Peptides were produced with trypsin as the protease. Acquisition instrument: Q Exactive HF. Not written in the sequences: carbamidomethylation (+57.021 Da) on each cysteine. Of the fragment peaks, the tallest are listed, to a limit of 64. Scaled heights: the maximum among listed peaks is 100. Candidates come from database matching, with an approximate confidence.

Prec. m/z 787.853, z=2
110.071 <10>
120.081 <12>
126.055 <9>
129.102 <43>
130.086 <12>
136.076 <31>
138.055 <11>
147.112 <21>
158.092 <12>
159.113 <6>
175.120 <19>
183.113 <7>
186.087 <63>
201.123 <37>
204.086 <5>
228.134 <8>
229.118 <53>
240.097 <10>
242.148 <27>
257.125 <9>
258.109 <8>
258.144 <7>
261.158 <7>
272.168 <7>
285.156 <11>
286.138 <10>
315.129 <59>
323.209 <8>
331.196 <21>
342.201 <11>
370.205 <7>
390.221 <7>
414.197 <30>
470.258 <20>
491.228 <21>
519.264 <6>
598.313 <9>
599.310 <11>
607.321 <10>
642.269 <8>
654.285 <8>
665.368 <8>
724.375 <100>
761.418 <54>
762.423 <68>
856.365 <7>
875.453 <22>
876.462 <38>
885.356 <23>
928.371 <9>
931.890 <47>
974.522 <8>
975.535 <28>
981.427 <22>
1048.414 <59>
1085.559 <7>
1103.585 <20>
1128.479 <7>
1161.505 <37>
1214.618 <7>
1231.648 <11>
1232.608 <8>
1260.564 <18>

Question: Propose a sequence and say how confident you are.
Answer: NAEVIYCAYCPSK (99%)

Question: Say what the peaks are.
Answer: 129.102 is y1-H2O, 130.086 is y1-NH3, 136.076 is Imm-Y, 147.112 is y1, 158.092 is a2, 186.087 is b2, 315.129 is b3, 331.196 is y3, 414.197 is b4, 491.228 is y4, 654.285 is y5, 885.356 is y7, 1048.414 is y8, 1161.505 is y9, 1260.564 is y10
Probably mixed in: DLLQQVNPPKYEK/2 at m/z 786.42, with 229.118 is b2, 342.201 is b3, 470.258 is b4, 761.418 is y6, 875.453 is y7, 974.522 is y8